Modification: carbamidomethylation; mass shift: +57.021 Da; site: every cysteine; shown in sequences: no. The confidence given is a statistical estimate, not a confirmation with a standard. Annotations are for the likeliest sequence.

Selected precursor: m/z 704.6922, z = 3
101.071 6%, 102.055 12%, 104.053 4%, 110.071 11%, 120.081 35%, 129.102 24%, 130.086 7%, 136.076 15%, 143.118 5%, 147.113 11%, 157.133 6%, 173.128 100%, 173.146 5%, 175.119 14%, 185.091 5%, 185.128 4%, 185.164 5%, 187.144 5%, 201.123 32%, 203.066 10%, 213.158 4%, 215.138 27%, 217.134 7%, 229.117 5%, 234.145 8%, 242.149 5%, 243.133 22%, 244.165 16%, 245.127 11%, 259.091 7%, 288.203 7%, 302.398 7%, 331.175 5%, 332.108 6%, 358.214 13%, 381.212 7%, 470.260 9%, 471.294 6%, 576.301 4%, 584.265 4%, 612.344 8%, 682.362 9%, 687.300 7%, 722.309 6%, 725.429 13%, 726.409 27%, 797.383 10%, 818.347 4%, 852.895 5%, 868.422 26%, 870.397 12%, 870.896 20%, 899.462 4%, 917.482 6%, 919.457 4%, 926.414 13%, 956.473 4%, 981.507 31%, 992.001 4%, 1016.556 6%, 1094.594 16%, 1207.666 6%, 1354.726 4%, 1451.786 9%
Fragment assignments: 101.071 = imm Q, 102.055 = imm E, 110.071 = imm H, 120.081 = imm F, 157.133 = int(LA-CO), 173.128 = a2, 175.119 = y1, 185.128 = int(LA), 201.123 = b2, 203.066 = int(SD), 215.138 = int(EI-CO), 217.134 = int(PF-CO), 243.133 = int(EI), 245.127 = int(PF), 259.091 = int(EE), 288.203 = y2, 332.108 = int(SDE), 358.214 = int(PFL), 471.294 = int(PFLI), 682.362 = y5, 726.409 = y12 2+, 797.383 = y6, 868.422 = y7, 956.473 = y16 2+, 981.507 = y8, 1094.594 = y9, 1207.666 = y10, 1354.726 = y11, 1451.786 = y12
Assignment: SLSDEEPFLILADQHEIR (99%)
PTMs: none
Molecular formula: C93H146N24O32
Error: +0.6 ppm
Explained intensity: 64%
Order not fixed by the main ion series: S1-L2, S3-E6, Q14-E16

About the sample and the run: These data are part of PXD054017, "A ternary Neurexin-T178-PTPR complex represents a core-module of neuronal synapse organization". The study covers Mus musculus and Rattus norvegicus. Sample details: material: brain membrane fraction; treatment: none (input membranes); method: Q Exactive HF-X, HCD top25. The protease used was trypsin. These are HCD spectra.